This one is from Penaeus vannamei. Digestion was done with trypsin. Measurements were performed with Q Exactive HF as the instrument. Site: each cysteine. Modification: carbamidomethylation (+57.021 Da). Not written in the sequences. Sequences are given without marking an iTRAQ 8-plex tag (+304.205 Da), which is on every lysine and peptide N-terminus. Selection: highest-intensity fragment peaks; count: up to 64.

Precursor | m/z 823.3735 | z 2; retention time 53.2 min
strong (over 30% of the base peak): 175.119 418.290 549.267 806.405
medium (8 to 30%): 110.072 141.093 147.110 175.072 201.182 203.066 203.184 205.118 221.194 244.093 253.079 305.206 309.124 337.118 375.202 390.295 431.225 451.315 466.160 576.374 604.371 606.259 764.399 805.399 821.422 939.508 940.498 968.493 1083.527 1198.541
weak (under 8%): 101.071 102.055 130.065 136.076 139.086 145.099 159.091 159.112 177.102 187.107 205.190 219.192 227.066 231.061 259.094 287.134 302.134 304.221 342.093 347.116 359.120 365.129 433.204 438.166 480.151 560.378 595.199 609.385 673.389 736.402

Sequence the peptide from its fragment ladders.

Given a precursor m/z of 823.3735 and a charge of 2+, the neutral mass equals 1644.732 Da.

Stepping through the b ions from the N-terminus, beginning from a proton (1.007):
b1 418.290: +417.283 = L/I with the terminal +304.21
b2 604.371: +186.081 = W
b3 764.399: +160.028 = C(+57.02)
b4 821.422: +57.023 = G
b5 968.493: +147.071 = F
b6 1083.527: +115.034 = D
b7 1198.541: +115.014 = D
From the last b ion to the whole peptide (MH+, less water): 429.19 = a gap, not read here

So far the sequence reads LWCGFDD[429.19 Da], with masses in place of the unread parts. Each L may be isoleucine.

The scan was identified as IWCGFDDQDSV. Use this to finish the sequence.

429.19 Da is QDSV, whose residues add up to 429.186.
Total: 1644.740 Da calculated, 1644.732 Da from the precursor.

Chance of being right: 99%
Peak labels:
* 418.290 = b1
* 205.118 = y2
* 604.371 = b2
* 390.295 = a1
* 764.399 = b3
* 821.422 = b4
* 940.498 = a5
* 968.493 = b5
* 576.374 = a2
* 1198.541 = b7
* 1083.527 = b6
* 359.120 = int(DDQ)
* 159.091 = Imm-W
* 480.151 = int(CGFD)
* 302.134 = y3-H2O
* 101.071 = Imm-Q
* 187.107 = y2-H2O
* 736.402 = a3